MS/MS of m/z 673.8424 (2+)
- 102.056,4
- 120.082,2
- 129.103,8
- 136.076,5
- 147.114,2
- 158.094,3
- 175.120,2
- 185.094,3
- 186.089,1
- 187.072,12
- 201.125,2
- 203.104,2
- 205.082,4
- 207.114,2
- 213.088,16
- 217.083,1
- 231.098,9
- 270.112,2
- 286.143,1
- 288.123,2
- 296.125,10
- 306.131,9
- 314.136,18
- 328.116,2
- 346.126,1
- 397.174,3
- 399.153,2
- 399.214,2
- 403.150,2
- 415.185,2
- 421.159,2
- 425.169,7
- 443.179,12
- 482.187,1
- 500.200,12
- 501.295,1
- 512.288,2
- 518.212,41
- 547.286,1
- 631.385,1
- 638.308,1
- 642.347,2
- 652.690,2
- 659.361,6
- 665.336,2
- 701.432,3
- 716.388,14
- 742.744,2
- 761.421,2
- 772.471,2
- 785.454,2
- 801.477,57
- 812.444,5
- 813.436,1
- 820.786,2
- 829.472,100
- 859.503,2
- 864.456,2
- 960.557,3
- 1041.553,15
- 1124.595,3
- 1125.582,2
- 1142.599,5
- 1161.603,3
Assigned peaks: 205.08 -> y2 +EG | 306.13 -> y3 +T | 421.16 -> y4 +D | 518.21 -> y5 +P | 1161.60 -> y11 | 186.09 -> b2 +NA | 399.21 -> b4 +GR | 659.36 -> b6 +LF | 716.39 -> b7 +G | 829.47 -> b8 +I | 1041.55 -> b10 +PD | 1142.60 -> b11 +T | 187.07 -> y2-H2O | 288.12 -> y3-H2O | 403.15 -> y4-H2O | 500.20 -> y5-H2O | 812.44 -> b8-NH3 | 1124.60 -> b11-H2O | 1125.58 -> b11-NH3 | 158.09 -> a2 | 801.48 -> a8 | 185.09 -> int. PD-CO | 203.10 -> int. TE-CO | 213.09 -> int. PD | 217.08 -> int. DT | 231.10 -> int. TE | 296.13 -> int. PDT-H2O | 314.14 -> int. PDT | 328.12 -> int. DTE-H2O | 346.13 -> int. DTE | 443.18 -> int. PDTE | 102.06 -> imm(E) | 120.08 -> imm(F)
Possible identities:
#1 NAGRLFGIPDTEG (confidence 0.99)
Modifications: none | Formula: C58H91N17O20 | Share of listed intensity explained: 84% | Bonds covered: 8 of 12 | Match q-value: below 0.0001 | Protein: Tat-linked quality control protein TatD (DEACI_0506, A0A8S0WE54) | Location: 246-258 | Order not fixed by the main ion series: N1-A2, G3-R4, L5-F6, E12-G13

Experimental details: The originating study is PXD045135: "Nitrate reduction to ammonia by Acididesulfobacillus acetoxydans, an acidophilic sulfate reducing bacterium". Origin (species): Acididesulfobacillus acetoxydans. Experimental condition: strain: DSM 29876; material: cells; medium: anoxic basal medium with glycerol and yeast extract; time: mid-exponential phase; treatment: sulfate as electron acceptor (20 mM sulfate). Cleavage enzyme: trypsin. The spectra come from Orbitrap Exploris 480, and fragmentation was by HCD.